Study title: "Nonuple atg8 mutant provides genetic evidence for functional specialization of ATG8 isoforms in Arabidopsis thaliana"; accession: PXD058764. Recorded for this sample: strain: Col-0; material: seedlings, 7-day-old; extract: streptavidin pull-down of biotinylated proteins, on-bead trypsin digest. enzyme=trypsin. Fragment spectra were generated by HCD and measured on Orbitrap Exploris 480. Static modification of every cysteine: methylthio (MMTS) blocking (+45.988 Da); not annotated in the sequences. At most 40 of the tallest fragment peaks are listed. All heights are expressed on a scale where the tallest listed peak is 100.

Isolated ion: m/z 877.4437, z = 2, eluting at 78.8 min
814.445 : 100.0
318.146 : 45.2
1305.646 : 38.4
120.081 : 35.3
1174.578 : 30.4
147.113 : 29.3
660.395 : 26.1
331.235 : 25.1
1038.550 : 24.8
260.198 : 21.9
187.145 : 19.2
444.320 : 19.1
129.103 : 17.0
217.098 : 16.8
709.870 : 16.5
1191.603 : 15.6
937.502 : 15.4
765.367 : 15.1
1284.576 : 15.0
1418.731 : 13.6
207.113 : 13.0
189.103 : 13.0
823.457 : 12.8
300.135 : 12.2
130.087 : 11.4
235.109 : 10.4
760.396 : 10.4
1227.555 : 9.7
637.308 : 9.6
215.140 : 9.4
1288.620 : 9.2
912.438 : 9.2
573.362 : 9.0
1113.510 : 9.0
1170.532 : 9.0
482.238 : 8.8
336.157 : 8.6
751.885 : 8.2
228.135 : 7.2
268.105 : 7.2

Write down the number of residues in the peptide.
The peptide is 15 residues long.

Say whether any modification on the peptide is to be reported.
Yes, oxidation on H6.

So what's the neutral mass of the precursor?
1752.873 Da, the result of (m/z minus 1.00728) times 2.

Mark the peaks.
m/z 147.113: y1
m/z 260.198: y2
m/z 331.235: y3
m/z 444.320: y4
m/z 573.362: y5
m/z 660.395: y6
m/z 823.457: y7
m/z 937.502: y8
m/z 1038.550: y9
m/z 1191.603: y10
m/z 1305.646: y11
m/z 1418.731: y12
m/z 709.870: y12²⁺
m/z 760.396: y13²⁺
m/z 235.109: b2
m/z 336.157: b3
m/z 129.103: y1-H2O
m/z 130.087: y1-NH3
m/z 1174.578: y10-NH3
m/z 1288.620: y11-NH3
m/z 751.885: y13-NH3²⁺
m/z 217.098: b2-H2O
m/z 318.146: b3-H2O
m/z 207.113: a2
m/z 187.145: TL-CO internal
m/z 215.140: TL internal
m/z 228.135: LN internal
m/z 268.105: NH[+15.9949] internal
m/z 482.238: TLNH[+15.9949] internal
m/z 120.081: imm(F)

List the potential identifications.
FSTLNH[+15.9949]TNYSELALK
Chance of being right: 90%

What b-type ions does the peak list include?
b2 and b3.

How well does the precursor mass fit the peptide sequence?
The calculated m/z equals 877.4414; accordingly, the error equals +2.6 ppm.

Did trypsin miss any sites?
Missed sites: 0.

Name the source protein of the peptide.
Acetyl-CoA carboxylase 1 (ACC1, Q38970), residues 981 to 995; it is shared, with other genes numbering 3.